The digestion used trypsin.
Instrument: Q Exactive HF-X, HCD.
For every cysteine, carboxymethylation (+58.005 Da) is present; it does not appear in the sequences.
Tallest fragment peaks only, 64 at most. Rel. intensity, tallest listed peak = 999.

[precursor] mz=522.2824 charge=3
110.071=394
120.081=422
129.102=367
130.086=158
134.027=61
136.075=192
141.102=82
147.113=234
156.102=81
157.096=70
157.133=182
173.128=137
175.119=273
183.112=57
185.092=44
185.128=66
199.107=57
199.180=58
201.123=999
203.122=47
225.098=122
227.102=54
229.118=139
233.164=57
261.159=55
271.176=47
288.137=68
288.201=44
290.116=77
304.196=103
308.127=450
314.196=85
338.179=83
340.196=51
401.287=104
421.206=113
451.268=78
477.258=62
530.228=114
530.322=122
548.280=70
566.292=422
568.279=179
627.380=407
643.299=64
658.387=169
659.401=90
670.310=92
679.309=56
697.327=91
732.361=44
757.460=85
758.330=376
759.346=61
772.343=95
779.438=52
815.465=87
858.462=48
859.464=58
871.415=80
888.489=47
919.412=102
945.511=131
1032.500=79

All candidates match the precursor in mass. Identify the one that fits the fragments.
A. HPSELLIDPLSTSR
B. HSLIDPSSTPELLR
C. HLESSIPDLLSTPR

B
Series b and y, matched ions: 2 for A, 11 for B and 1 for C.

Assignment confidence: 99%
Peak identities:
110.071,imm H
175.119,y1
225.098,b2
271.176,y2-NH3
288.201,y2
314.196,y5 2+
338.179,b3
401.287,y3
451.268,b4
530.322,y4
548.280,b5-H2O
566.292,b5
627.380,y5
732.361,b7-H2O
815.465,y7